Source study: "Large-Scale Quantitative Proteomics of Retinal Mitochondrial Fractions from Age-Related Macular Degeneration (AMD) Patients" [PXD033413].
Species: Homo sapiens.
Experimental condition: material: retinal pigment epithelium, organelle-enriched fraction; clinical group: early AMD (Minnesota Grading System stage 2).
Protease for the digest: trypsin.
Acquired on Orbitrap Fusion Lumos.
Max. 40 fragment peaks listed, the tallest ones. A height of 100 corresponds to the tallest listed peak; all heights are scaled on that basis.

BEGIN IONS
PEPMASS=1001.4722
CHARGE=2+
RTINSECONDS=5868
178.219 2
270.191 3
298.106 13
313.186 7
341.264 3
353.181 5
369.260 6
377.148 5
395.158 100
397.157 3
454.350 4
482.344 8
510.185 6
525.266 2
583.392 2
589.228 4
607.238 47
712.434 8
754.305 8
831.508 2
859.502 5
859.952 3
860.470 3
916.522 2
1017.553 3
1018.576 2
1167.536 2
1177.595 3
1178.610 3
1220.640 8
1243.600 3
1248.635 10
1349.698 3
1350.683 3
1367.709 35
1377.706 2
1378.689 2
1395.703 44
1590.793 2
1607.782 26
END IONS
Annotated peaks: y2 +C[+47.9847]K = 298.106, y3 +P = 395.158, y4 +D = 510.185, y5 +P = 607.238, y6 +F = 754.305, b2 +RI = 270.191, b3 +V = 369.260, b4 +I = 482.344, b5 +T = 583.392, b6 +E = 712.434, b7 +F = 859.502, b8 +G = 916.522, b10 +TC[+57.0215] = 1177.595, b11 +A = 1248.635, b12 +F = 1395.703, b14 +PD = 1607.782, y3-H2O = 377.148, y5-H2O = 589.228, b12-H2O = 1377.706, b12-NH3 = 1378.689, a3 = 341.264, a4 = 454.350, a7 = 831.508, a11 = 1220.640, a12 = 1367.709
Possible sequences:
1. RIVITEFGTC[+57.0215]AFPDPC[+47.9847]K [good]
Elemental formula: C87H136N22O28S2; Share of listed intensity explained: 89%; Protein: Retinoid isomerohydrolase (RPE65, Q16518); Organism: Homo sapiens; Neutral mass: 2000.930 Da